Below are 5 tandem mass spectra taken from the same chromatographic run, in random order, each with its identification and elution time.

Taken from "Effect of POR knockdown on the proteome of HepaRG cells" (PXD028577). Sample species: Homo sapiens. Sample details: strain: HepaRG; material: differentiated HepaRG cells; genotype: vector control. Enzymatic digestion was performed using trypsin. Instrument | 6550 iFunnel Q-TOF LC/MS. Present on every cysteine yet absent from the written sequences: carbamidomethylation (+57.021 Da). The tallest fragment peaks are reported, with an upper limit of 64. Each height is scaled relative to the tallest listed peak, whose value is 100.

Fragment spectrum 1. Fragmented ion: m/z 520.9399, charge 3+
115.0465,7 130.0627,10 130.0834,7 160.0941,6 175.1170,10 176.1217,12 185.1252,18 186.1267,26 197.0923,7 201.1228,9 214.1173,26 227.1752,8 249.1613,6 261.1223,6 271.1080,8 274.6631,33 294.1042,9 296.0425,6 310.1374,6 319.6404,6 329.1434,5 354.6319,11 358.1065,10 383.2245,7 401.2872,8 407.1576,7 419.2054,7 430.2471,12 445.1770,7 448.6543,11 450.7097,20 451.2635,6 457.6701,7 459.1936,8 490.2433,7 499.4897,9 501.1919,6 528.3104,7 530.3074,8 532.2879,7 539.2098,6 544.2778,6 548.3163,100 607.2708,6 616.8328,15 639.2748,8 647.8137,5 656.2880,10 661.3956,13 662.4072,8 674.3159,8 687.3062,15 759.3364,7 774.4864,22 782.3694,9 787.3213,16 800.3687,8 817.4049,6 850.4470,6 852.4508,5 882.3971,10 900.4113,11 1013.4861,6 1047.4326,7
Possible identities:
1. NVDPETMLLPYLR | near certain, 99%
Explained peaks: y_1 175.1170, a_2 186.1267, b_2-NH3 197.0923, b_2 214.1173, internal LL 227.1752, internal PY 261.1223, y_4²⁺ 274.6631, b_3 329.1434, y_3 451.2635, y_4-H2O 530.3074, y_4 548.3163, y_10²⁺ 616.8328, b_6-NH3 639.2748, b_6 656.2880, y_5 661.3956, y_6 774.4864, b_7 787.3213, b_8-H2O 882.3971, b_8 900.4113, b_9 1013.4861
Recorded at 42.3 min

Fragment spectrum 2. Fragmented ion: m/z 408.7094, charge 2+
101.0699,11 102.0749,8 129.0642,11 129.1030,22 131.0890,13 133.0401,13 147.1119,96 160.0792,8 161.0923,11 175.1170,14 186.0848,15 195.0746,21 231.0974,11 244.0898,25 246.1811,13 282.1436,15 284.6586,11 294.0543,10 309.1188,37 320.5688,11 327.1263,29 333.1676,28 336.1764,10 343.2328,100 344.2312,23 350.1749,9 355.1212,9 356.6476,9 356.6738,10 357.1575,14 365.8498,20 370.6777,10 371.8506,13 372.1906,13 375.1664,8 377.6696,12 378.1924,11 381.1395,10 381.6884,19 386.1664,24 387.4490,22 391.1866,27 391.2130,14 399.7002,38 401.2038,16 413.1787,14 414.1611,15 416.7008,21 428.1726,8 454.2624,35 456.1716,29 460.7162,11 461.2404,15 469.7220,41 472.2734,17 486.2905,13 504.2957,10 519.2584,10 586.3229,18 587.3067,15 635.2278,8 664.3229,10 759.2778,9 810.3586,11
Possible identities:
1. ETNEPVK | near certain, 99%
Explained peaks: y_1-H2O 129.1030, y_1 147.1119, b_2 231.0974, y_2 246.1811, y_5-H2O²⁺ 284.6586, b_3-H2O 327.1263, y_3 343.2328, parent-H2O²⁺ 399.7002, y_4-H2O 454.2624, b_4-H2O 456.1716, y_4 472.2734, y_5 586.3229
Recorded at 4.1 min

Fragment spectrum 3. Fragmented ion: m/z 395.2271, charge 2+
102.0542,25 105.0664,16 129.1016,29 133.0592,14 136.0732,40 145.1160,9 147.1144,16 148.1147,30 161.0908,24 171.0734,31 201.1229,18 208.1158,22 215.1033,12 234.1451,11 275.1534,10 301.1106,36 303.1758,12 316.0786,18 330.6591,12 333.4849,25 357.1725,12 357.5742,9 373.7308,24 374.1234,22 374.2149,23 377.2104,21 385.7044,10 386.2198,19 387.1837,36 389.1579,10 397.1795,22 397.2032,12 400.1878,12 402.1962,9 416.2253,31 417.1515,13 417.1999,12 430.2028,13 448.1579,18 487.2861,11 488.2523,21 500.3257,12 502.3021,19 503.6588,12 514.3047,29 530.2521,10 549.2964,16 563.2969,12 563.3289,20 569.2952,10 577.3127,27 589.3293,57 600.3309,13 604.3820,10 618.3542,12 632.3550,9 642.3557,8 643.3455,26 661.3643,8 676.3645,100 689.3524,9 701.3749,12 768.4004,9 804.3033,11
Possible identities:
1. ISSNIQK | very likely, 90%
Explained peaks: y_1-H2O 129.1016, y_1 147.1144, b_2 201.1229, parent-H2O²⁺ 386.2198, b_4 402.1962, y_4 502.3021, y_5 589.3293, b_6 643.3455, y_6 676.3645
Recorded at 6.9 min

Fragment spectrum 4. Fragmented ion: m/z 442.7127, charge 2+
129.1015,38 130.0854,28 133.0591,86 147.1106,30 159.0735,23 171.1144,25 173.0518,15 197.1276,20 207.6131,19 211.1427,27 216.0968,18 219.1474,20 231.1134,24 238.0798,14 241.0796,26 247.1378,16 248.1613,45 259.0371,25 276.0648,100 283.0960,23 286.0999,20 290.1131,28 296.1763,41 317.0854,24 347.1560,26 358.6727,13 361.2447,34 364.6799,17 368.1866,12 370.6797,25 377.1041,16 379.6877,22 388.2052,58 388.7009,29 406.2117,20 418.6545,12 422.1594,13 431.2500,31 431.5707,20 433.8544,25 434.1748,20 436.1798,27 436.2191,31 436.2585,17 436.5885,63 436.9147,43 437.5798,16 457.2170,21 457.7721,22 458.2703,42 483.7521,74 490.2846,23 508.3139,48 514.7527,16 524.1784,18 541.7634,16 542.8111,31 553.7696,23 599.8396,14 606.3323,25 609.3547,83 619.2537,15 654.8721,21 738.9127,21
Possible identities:
1. DCTFITK | near certain, 99%
Explained peaks: y_1-H2O 129.1015, y_1-NH3 130.0854, y_1 147.1106, y_2 248.1613, b_2 276.0648, y_5-H2O²⁺ 296.1763, y_3 361.2447, y_4 508.3139, b_4 524.1784, y_5 609.3547, b_5-H2O 619.2537
Recorded at 15.8 min

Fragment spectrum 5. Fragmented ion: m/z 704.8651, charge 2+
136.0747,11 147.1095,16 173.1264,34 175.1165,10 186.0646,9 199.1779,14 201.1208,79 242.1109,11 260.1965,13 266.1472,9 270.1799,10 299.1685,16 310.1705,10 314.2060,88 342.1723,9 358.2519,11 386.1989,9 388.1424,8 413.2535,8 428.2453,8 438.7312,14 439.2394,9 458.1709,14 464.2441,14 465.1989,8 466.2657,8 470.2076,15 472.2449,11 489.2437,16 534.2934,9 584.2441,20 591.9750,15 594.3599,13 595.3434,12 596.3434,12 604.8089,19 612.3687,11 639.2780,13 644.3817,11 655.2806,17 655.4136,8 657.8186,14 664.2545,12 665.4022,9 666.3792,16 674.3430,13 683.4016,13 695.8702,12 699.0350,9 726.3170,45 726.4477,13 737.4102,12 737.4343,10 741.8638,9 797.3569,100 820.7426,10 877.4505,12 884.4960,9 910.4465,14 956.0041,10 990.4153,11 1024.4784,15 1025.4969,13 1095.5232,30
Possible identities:
1. SLIANLAAANCYK | near certain, 99%
Explained peaks: immonium Y 136.0747, y_1 147.1095, a_2 173.1264, b_2 201.1208, internal IAN 299.1685, y_2 310.1705, b_3 314.2060, y_3 470.2076, y_4 584.2441, b_6-H2O 594.3599, b_6-NH3 595.3434, y_11²⁺ 604.8089, b_6 612.3687, y_5 655.2806, a_7 655.4136, b_7-H2O 665.4022, b_7-NH3 666.3792, b_7 683.4016, y_6 726.3170, b_8-NH3 737.4102, y_7 797.3569, y_8 910.4465, y_9 1024.4784, y_10 1095.5232
Recorded at 29.3 min